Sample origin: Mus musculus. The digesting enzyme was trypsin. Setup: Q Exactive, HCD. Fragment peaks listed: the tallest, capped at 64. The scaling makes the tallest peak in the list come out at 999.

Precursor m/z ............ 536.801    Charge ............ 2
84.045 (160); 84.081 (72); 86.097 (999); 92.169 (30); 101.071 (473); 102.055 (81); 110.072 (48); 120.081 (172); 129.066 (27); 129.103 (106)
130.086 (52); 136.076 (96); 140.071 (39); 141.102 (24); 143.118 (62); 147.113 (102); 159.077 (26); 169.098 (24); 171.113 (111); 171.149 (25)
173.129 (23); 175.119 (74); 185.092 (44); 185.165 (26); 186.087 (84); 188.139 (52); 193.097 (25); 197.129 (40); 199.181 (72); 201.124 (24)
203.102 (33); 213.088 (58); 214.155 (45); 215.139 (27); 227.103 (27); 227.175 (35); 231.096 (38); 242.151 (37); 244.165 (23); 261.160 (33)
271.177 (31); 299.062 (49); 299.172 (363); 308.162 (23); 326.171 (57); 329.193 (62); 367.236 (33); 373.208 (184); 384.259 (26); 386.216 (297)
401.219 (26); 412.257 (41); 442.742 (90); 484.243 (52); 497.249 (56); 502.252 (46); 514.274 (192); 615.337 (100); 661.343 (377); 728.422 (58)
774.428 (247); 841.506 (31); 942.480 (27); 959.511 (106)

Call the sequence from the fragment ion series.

From precursor m/z 536.801 and charge 2+, the neutral mass comes to 1071.587 Da.

The y series is read from the C-terminus and starts from water plus a proton (19.018):
y1 175.119: +156.101 = R
y3 329.193: +154.074 = a gap (could be G + P, in either order)
y4 386.216: +57.023 = G
y5 514.274: +128.058 = Q
y6 661.343: +147.069 = F
y7 774.428: +113.085 = L/I
y9 959.511: +185.083 = a gap (could be A + N, or G + Q, in either order)
Beyond the last y ion, up to the whole peptide (MH+): 113.08 = L/I

Series: b; read from: N-terminus; start: a proton (1.007):
b2 171.113: +170.106 = a gap (could be A + V, or G + L/I, in either order)
b3 299.172: +128.059 = Q
b4 412.257: +113.085 = L/I

Given the precursor mass, the b ion at 171.113 and the y ion at 959.511 break bonds that are 57.02 apart: G

Result: LGQLFQG[154.074 Da]R, incomplete where a mass is shown. I and L are not distinguished.

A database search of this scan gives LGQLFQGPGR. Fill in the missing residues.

154.074 Da is PG, whose residues add up to 154.074.
The peptide's calculated mass is 1071.583 Da.

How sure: 99%
Explained peaks:
175.12	y1
329.19	y3
386.22	y4
514.27	y5
661.34	y6
774.43	y7
959.51	y9
171.11	b2
299.17	b3
412.26	b4
497.25	y5-NH3
942.48	y9-NH3
143.12	a2
271.18	a3
384.26	a4
186.09	int(GQ)
214.16	int(QL-CO)
242.15	int(QL)
261.16	int(LF)
84.05	Imm-Q-NH3
86.10	Imm-L/I
101.07	Imm-Q
120.08	Imm-F